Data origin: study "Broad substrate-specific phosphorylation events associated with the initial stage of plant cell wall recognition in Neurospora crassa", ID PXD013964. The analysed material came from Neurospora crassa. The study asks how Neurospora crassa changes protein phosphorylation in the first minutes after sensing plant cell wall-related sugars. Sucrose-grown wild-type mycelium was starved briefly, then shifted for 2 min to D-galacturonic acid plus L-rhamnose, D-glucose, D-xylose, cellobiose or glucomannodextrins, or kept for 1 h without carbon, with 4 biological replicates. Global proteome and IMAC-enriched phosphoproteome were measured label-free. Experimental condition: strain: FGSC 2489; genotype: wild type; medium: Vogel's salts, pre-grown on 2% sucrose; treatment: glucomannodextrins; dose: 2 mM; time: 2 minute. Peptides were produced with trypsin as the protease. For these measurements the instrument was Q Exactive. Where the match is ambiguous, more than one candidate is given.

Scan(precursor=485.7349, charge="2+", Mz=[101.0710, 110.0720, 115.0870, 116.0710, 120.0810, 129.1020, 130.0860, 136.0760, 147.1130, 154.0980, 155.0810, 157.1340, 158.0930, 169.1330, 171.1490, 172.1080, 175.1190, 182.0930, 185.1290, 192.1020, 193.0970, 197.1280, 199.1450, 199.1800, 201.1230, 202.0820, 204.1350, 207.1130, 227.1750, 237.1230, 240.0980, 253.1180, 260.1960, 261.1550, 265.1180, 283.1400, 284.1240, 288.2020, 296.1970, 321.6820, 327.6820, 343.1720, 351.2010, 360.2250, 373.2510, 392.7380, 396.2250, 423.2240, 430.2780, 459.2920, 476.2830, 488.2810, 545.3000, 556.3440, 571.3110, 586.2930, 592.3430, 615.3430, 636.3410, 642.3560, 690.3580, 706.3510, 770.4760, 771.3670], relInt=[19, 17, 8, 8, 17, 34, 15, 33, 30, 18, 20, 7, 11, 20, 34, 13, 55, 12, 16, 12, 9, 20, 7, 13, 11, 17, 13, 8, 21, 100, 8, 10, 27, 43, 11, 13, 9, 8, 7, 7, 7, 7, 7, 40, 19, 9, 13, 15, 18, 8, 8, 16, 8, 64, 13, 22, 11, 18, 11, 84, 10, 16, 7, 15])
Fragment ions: 175.12 y1 | 373.25 y3 | 488.28 y4 | 706.35 y6 | 265.12 b2 | 158.09 y1-NH3 | 642.36 y6-CH4SO | 237.12 a2 | 136.08 Imm-Y
Ranking:
1) TYAM(+15.99)DVVR: 0.99
Elemental formula: C41H67N11O14S
Protein: Inorganic pyrophosphatase (ipp-1, Q6MVH7)
Residues whose order the peaks leave open: T1-Y2, A3-M4